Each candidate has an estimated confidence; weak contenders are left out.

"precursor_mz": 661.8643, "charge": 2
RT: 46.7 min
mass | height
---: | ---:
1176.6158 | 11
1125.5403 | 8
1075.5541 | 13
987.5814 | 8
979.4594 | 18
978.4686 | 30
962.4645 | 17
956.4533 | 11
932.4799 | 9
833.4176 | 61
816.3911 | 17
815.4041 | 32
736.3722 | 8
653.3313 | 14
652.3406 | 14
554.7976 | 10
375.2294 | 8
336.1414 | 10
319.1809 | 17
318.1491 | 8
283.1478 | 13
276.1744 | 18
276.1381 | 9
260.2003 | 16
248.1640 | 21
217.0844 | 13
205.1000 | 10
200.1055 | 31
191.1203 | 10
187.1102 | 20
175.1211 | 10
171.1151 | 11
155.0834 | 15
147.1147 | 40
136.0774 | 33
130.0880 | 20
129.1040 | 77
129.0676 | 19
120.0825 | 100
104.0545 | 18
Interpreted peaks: 147.1147 (y1), 248.1640 (y2), 987.5814 (y8), 205.1000 (b2), 336.1414 (b3), 736.3722 (b6), 833.4176 (b7), 962.4645 (b8), 1075.5541 (b9), 1176.6158 (b10), 129.1040 (y1-H2O), 130.0880 (y1-NH3), 816.3911 (b7-NH3), 104.0545 (M immonium), 120.0825 (F immonium)
Proposed sequence: FGMMLRPEITK (strong)
Modified residues: none; Intensity explained: 52%; Cleavages seen: 7 of 10; Residues the ladder does not order: F1-G2, M4-R6
Another precursor seems to contribute: AGAFYYYNDIK/2 at m/z 662.82, with 129.0676 (b2), 200.1055 (b3), 260.2003 (y2), 375.2294 (y3), 652.3406 (y5), 815.4041 (y6), 978.4686 (y7), 1125.5403 (y8)

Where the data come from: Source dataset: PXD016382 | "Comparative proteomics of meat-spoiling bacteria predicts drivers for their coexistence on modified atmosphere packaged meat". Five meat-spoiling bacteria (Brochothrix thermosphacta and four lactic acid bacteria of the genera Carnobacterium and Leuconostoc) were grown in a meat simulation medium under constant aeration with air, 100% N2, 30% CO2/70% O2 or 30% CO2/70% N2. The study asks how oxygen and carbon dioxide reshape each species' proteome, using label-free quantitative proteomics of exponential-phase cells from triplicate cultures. Sample details: material: bacterial cells; medium: meat simulation medium; time: exponential growth phase. The digest was prepared with trypsin. Fragmentation: HCD; instrument: Q Exactive HF-X.